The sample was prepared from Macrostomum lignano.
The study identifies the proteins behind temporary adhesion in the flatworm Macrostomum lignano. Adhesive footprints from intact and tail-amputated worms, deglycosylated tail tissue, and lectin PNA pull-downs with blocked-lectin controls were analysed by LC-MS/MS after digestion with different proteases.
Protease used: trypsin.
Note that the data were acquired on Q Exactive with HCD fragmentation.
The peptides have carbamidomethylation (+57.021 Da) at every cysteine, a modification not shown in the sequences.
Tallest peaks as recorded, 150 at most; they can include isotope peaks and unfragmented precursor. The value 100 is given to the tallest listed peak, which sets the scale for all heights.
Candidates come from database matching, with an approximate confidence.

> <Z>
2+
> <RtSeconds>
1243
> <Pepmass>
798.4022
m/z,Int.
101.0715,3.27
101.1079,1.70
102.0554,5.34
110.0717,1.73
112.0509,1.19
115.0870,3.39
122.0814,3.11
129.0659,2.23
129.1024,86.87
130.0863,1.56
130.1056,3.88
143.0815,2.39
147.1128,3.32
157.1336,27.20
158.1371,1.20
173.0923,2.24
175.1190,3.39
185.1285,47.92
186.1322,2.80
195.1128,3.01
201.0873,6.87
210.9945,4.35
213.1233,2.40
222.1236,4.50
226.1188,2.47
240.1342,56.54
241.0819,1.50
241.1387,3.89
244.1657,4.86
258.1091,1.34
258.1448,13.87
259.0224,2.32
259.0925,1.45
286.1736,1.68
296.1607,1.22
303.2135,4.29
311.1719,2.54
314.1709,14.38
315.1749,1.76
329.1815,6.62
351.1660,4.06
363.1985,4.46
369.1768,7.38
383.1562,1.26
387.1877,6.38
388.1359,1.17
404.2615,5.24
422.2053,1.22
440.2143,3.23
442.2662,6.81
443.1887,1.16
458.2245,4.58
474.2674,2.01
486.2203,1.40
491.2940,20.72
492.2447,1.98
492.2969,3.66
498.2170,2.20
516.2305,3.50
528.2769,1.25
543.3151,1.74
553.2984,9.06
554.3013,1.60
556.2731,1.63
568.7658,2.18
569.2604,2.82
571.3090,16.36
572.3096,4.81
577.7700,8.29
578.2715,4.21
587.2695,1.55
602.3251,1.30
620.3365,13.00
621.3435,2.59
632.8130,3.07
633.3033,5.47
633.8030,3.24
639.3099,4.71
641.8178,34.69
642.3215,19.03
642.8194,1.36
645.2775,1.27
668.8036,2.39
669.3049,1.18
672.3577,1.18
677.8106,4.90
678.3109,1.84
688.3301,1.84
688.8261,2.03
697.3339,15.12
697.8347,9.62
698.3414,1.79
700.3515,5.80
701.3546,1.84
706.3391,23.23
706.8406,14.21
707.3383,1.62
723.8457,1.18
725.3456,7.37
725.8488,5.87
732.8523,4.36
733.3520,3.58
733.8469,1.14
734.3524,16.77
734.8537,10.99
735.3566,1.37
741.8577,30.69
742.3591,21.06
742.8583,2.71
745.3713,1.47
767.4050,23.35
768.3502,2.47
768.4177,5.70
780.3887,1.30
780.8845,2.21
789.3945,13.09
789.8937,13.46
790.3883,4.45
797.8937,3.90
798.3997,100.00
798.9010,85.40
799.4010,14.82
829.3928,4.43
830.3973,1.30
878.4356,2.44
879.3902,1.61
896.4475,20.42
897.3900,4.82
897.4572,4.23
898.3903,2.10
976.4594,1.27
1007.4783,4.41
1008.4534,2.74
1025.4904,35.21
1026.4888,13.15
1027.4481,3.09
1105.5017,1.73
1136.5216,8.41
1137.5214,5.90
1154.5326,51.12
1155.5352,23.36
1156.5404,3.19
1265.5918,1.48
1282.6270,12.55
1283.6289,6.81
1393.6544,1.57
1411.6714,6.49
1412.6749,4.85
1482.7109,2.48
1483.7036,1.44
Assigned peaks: y1 +K = 147.1128; y2 +R = 303.2135; y3 +T = 404.2615; y4 +S = 491.2940; y5 +E = 620.3365; y6 +F = 767.4050; y7 +E = 896.4475; y8 +E = 1025.4904; y9 +E = 1154.5326; y9^2+ = 577.7700; y10 +K = 1282.6270; y10^2+ = 641.8178; y11 +E = 1411.6714; y11^2+ = 706.3391; y12 +A = 1482.7109; y12^2+ = 741.8577; b2 +LA = 185.1285; b3 +E = 314.1709; b4 +K = 442.2662; b5 +E = 571.3090; b6 +E = 700.3515; b7 +E = 829.3928; b8 +F = 976.4594; b9 +E = 1105.5017; b12^2+ +STR = 725.3456; y1-H2O = 129.1024; y1-NH3 = 130.0863; y4-NH3 = 474.2674; y5-H2O = 602.3251; y7-H2O = 878.4356; y7-NH3^2+ = 440.2143; y8-H2O = 1007.4783; y9-H2O = 1136.5216; y9-H2O^2+ = 568.7658; y9-NH3^2+ = 569.2604; y10-NH3 = 1265.5918; y10-H2O^2+ = 632.8130; y10-NH3^2+ = 633.3033; y11-H2O = 1393.6544; y11-H2O^2+ = 697.3339; y12-H2O^2+ = 732.8523; b3-H2O = 296.1607; b5-H2O = 553.2984; a2 = 157.1336; a3 = 286.1736; a5 = 543.3151; a6 = 672.3577; prec-H2O^2+ = 789.3945; prec^2+ = 798.3997; int(AE-CO) = 173.0923; int(AE) = 201.0873; int(EK-H2O) = 240.1342; int(EE-H2O) = 241.0819; int(EK) = 258.1448; int(EE) = 259.0925; int(AEK-H2O) = 311.1719; int(AEK) = 329.1815; int(EKE-H2O) = 369.1768; int(EKE) = 387.1877; int(EEE) = 388.1359; int(AEKE) = 458.2245; int(EKEE) = 516.2305; imm K = 101.1079; imm E = 102.0554; y1-H2O isotope = 130.1056; a2 isotope = 158.1371; b2 isotope = 186.1322; int(EK-H2O) isotope = 241.1387; b3 isotope = 315.1749; y4 isotope = 492.2969; b5-H2O isotope = 554.3013; b5 isotope = 572.3096; y9^2+ isotope = 578.2715; y5 isotope = 621.3435; y10-NH3^2+ isotope = 633.8030; y10^2+ isotope = 642.3215; y10^2+ 2nd isotope = 642.8194; y11-H2O^2+ isotope = 697.8347; y11-H2O^2+ 2nd isotope = 698.3414; b6 isotope = 701.3546; y11^2+ isotope = 706.8406; y11^2+ 2nd isotope = 707.3383; b12^2+ isotope = 725.8488; y12-H2O^2+ isotope = 733.3520; y12-H2O^2+ 2nd isotope = 733.8469; y12^2+ isotope = 742.3591; y12^2+ 2nd isotope = 742.8583; prec-H2O^2+ isotope = 789.8937; prec-H2O^2+ 2nd isotope = 790.3883; prec^2+ isotope = 798.9010; prec^2+ 2nd isotope = 799.4010; b7 isotope = 830.3973; y7 isotope = 897.4572; y8 isotope = 1026.4888; y9-H2O isotope = 1137.5214; y9 isotope = 1155.5352; y9 2nd isotope = 1156.5404; y10 isotope = 1283.6289; y11 isotope = 1412.6749; y12 isotope = 1483.7036
Call: LAEKEEEFESTRK (50%); alternatively IAEKEEEFESTRK (50%)
I/L variants: identical fragment masses.
Neutral mass: 1594.790 Da